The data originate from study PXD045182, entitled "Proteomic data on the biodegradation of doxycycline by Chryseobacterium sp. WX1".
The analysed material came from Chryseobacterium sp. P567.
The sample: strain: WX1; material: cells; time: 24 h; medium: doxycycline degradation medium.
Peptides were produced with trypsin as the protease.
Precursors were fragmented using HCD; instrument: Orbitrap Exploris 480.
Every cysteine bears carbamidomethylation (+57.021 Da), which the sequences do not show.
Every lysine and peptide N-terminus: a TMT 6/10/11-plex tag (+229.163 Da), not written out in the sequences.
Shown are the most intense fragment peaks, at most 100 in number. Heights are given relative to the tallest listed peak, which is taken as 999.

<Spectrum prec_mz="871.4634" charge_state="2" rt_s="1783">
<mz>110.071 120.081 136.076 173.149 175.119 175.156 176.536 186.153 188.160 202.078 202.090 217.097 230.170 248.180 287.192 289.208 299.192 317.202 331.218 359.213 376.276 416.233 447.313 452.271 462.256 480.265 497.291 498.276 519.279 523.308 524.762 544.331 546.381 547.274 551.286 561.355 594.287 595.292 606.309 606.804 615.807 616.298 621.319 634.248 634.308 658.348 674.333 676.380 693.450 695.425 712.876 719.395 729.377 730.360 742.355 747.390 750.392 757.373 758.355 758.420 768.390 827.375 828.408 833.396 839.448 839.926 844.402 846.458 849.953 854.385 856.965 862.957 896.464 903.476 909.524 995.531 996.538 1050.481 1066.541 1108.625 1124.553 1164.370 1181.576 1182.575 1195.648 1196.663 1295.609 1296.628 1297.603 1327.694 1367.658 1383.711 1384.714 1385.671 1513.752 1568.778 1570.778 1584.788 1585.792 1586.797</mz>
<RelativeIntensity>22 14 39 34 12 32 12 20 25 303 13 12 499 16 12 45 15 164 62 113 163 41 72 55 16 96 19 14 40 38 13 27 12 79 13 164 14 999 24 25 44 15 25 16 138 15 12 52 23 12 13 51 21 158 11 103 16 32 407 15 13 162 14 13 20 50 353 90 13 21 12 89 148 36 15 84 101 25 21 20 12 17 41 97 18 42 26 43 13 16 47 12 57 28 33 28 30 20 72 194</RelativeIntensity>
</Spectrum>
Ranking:
  EGMSIVGYDNAK (99%)
Elemental formula: C70[13C]8H126N16[15N]2O24S
Bonds covered: 11 of 11
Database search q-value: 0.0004
Source protein: DUF1579 domain-containing protein (EU348_19245, A0A411DS50)
Residues: 117-128
Peptide ends: one end was not made by the enzyme
Peak assignments: 136.076 [immonium Y], 230.170 [cleaved tag], 331.218 [a1], 359.213 [b1], 376.276 [y1], 416.233 [b2], 447.313 [y2], 498.276 [y7^2], 519.279 [a3], 544.331 [y3-NH3], 547.274 [b3], 561.355 [y3], 606.309 [a4], 616.298 [b4-H2O], 634.308 [b4], 676.380 [y4], 719.395 [a5], 729.377 [b5-H2O], 747.390 [b5], 839.448 [y5], 846.458 [b6], 862.957 [precursor-NH3^2], 896.464 [y6], 903.476 [b7], 995.531 [y7], 996.538 [y7 isotope], 1066.541 [b8], 1108.625 [y8], 1181.576 [b9], 1195.648 [y9], 1295.609 [b10], 1383.711 [y11]